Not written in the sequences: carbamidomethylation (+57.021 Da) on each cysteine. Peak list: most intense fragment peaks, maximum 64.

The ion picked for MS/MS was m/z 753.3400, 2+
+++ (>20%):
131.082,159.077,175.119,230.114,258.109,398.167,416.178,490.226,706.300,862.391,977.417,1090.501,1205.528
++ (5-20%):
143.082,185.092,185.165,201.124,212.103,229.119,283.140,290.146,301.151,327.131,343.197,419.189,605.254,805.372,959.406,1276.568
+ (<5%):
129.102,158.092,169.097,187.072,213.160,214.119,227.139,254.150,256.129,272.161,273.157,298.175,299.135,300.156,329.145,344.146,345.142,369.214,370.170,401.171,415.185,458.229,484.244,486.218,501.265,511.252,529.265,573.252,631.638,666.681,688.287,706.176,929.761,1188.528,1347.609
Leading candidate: SAAADIDGVTDAEDR (99%)
Modifications: none
Monoisotopic mass: 1504.6641 Da
Precursor error: +0.9 ppm
Matched intensity: 89%
Cleavages seen: 13 of 14
Observed mass: 1504.665 Da
Residues whose order the peaks leave open: S1-A2
Identified fragments:
175.12 y1
290.15 y2
419.19 y3
490.23 y4
605.25 y5
706.30 y6
805.37 y7
862.39 y8
977.42 y9
1090.50 y10
1205.53 y11
1276.57 y12
1347.61 y13
159.08 b2
230.11 b3
301.15 b4
416.18 b5
529.27 b6
158.09 y1-17
688.29 y6-18
959.41 y9-18
212.10 b3-18
283.14 b4-18
398.17 b5-18
511.25 b6-18
131.08 a2
273.16 a4
501.27 a6
143.08 AA internal
187.07 AD internal
201.12 VT internal
214.12 AAA internal
229.12 DI internal
258.11 AAD internal
300.16 ADI internal
329.15 AAAD internal
344.15 DID internal
401.17 DIDG internal
415.19 ADID internal

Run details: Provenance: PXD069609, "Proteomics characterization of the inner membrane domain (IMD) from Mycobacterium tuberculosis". Source species: Mycobacterium tuberculosis TBR27. Recorded for this sample: material: inner membrane domain fraction; medium: Middlebrook 7H9 with OADC. The peptides come from proteins digested with trypsin. The instrument in this experiment was Q Exactive.